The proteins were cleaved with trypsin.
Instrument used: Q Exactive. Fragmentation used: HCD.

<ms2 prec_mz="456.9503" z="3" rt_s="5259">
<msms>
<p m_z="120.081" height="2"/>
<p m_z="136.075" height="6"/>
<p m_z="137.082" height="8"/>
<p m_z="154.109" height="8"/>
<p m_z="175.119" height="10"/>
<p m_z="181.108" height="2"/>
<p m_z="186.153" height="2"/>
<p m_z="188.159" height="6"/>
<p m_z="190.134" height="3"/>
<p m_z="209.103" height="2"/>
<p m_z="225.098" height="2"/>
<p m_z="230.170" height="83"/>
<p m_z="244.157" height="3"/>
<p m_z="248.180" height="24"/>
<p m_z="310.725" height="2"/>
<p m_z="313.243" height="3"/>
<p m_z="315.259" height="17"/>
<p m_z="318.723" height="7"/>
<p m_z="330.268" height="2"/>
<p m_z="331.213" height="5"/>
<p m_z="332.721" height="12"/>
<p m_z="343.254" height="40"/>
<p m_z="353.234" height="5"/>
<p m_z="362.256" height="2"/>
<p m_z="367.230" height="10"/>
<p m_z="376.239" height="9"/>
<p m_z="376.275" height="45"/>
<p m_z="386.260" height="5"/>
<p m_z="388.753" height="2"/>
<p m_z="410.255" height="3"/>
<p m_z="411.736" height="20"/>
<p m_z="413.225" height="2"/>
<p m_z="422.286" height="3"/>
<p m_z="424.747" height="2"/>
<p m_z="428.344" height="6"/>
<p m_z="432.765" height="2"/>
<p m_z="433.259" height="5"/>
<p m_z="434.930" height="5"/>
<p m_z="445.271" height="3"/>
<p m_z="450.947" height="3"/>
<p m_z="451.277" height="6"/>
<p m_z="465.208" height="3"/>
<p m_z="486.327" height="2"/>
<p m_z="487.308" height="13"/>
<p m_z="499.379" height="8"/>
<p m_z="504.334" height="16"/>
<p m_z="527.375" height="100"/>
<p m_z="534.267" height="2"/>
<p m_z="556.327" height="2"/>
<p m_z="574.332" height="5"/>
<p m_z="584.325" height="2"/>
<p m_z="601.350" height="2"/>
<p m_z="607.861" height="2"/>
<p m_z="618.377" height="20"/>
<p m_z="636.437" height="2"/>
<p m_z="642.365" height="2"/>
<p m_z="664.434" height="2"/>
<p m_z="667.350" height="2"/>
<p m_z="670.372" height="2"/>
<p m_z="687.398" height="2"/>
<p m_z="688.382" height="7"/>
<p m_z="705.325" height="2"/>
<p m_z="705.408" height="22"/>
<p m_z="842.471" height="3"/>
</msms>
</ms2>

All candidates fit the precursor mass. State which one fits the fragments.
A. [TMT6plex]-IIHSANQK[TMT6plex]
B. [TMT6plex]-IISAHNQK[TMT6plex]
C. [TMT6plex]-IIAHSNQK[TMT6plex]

C - [TMT6plex]-IIAHSNQK[TMT6plex]. Matching the b and y ions to the spectrum gives 6 for A, 6 for B and 11 for C.

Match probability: 0.99
Peak annotations: 181.108 -> internal AH-CO, 209.103 -> internal AH, 225.098 -> internal HS, 230.170 -> tag ion, 244.157 -> y2-NH3²⁺, 315.259 -> a1, 332.721 -> b4²⁺, 343.254 -> b1, 367.230 -> b5-H2O²⁺, 376.239 -> b5²⁺, 376.275 -> y1, 413.225 -> y5-NH3²⁺, 424.747 -> b6-NH3²⁺, 428.344 -> a2, 433.259 -> b6²⁺, 450.947 -> prec-H2O³⁺, 451.277 -> prec-NH3³⁺, 486.327 -> y2-H2O, 487.308 -> y2-NH3, 499.379 -> a3, 504.334 -> y2, 527.375 -> b3, 601.350 -> y3-NH3, 618.377 -> y3, 636.437 -> a4, 664.434 -> b4, 687.398 -> y4-H2O, 688.382 -> y4-NH3, 705.408 -> y4, 842.471 -> y5